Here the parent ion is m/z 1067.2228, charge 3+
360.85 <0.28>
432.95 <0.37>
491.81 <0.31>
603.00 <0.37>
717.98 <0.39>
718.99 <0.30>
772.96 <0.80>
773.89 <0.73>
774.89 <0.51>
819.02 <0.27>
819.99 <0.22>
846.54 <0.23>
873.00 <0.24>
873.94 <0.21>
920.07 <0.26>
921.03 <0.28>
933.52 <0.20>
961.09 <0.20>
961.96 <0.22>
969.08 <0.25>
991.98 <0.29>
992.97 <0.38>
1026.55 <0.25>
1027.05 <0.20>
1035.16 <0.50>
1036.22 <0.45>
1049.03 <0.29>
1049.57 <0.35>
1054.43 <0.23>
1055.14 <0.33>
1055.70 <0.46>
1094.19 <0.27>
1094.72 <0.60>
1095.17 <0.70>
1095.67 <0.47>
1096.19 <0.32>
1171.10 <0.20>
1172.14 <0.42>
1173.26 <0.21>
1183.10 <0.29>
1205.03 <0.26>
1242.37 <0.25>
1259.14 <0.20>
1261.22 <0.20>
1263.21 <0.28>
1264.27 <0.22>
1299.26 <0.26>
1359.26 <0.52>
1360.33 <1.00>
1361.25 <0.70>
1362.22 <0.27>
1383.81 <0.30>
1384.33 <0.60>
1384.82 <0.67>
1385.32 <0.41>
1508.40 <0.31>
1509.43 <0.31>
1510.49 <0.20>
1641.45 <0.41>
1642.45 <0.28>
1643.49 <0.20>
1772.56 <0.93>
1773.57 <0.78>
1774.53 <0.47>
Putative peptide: ESHPGLFPPTFGAVAPFLADLDTTDGLGK[TMT6plex], 90%
Theoretical neutral mass: 3198.6440 Da; Precursor error: +0.8 ppm; Bonds covered: 10 of 28; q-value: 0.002; Protein match: Nidogen-1 (NID1, P14543); Measured neutral mass: 3198.647 Da; Order not shown by the fragments: E1-A15, P16-L18, G26-L27, G28-K29
Fragment ions:
mz,ion
432.95,y2
603.00,y4
717.98,y5
819.02,y6
920.07,y7
1035.16,y8
1263.21,y10
846.54,y14^2
1508.40,b15
933.52,b18^2
969.08,b19^2
1026.55,b20^2
1299.26,b25^2
1384.33,b27^2
873.00,y15-H2O^2 or y15-NH3^2
1264.27,y10 isotope
1509.43,b15 isotope

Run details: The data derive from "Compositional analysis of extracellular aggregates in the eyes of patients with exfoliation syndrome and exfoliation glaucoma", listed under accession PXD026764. Sample origin: Homo sapiens. Sample conditions: material: lens capsule; fraction: 29% acetonitrile elution step. Digestion enzyme: trypsin. MS/MS on Orbitrap Fusion, fragmentation by CID. Low-resolution MS/MS; allow 0.5 m/z on fragment masses.